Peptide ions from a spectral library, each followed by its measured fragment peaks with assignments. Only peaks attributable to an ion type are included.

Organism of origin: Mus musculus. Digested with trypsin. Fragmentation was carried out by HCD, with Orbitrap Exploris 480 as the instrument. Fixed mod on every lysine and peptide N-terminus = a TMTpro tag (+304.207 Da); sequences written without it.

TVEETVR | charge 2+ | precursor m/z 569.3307
158.094 20 y1-NH3
175.120 100 y1
257.163 13 y2-NH3
274.190 13 y2
305.217 7 whole tag
358.164 4 internal VEE
358.211 6 y3-NH3
375.238 47 y3
378.270 4 a1
406.266 15 b1
459.213 5 internal VEET
504.282 45 y4
505.335 18 b2
633.325 5 y5
634.379 32 b3
732.393 14 y6
735.427 6 a4
763.422 46 b4
836.475 4 a5
846.461 19 b5-H2O
864.470 26 b5
945.531 5 b6-H2O
Posterior probability: 99%